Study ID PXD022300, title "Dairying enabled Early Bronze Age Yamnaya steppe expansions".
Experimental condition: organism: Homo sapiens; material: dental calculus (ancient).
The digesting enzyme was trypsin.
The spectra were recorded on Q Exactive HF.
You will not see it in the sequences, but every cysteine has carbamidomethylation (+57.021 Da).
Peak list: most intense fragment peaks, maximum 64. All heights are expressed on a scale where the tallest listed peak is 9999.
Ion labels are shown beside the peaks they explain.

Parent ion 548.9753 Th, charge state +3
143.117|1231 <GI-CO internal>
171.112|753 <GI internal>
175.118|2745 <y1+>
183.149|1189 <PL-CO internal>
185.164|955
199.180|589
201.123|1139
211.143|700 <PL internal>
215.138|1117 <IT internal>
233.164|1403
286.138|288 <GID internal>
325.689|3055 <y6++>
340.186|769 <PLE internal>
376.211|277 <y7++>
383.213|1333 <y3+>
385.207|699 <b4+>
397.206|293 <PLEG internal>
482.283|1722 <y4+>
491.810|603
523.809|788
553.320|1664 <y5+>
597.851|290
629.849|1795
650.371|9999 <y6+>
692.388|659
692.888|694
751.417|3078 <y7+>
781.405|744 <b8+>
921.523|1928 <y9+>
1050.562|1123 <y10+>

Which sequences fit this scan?
VGIDPLEGITPAVAHR
ID confidence: 0.99
Not ruled out: n/a

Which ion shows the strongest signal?
At m/z 650.371: y6+, corresponding to the last 6 residues (PAVAHR), charge 1+.

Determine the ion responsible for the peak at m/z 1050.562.
The signal at m/z 1050.562 corresponds to y10+, namely the last 10 residues (EGITPAVAHR), charge 1+.

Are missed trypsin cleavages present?
It has none.

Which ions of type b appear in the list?
b4 and b8.